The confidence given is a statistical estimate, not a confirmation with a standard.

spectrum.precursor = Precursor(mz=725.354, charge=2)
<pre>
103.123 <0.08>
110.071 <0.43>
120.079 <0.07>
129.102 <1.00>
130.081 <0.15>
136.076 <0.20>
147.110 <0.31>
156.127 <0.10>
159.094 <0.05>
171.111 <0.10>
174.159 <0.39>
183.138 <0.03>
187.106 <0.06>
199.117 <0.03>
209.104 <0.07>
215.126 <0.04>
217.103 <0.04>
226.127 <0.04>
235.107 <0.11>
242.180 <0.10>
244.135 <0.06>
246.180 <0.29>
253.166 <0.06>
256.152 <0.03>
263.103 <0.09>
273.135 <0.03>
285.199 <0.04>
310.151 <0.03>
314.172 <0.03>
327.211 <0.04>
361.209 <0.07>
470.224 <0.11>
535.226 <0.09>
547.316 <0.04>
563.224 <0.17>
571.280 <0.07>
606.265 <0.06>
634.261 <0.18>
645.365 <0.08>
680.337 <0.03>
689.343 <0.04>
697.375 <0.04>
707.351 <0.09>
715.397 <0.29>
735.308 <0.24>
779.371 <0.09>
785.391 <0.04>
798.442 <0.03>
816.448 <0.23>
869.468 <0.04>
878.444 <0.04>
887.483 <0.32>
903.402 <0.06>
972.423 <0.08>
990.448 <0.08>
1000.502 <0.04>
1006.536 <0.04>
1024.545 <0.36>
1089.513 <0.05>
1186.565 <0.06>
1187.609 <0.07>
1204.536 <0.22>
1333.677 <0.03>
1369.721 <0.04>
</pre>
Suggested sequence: DFYHATPASVDVK
Probability correct: 0.99
Mods: none
Elemental formula: C66H96N16O21
Explained intensity: 72%
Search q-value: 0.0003
Neutral mass: 1448.693 Da
Annotation: imm. H 110.071, imm. F 120.079, y1-H2O+ 129.102, imm. Y 136.076, y1+ 147.110, internal SV 187.106, internal HA 209.104, a2+ 235.107, y2+ 246.180, b2+ 263.103, internal HAT 310.151, internal VDV 314.172, y3+ 361.209, internal PASVD 470.224, y5+ 547.316, b4+ 563.224, a5+ 606.265, b5+ 634.261, y7-H2O+ 697.375, y7+ 715.397, b6+ 735.308, y8-H2O+ 798.442, y8+ 816.448, y9-H2O+ 869.468, y9+ 887.483, b8+ 903.402, b9-H2O+ 972.423, b9+ 990.448, y10-H2O+ 1006.536, y10+ 1024.545, b10+ 1089.513, y11+ 1187.609, b11+ 1204.536

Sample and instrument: Cleavage enzyme: trypsin.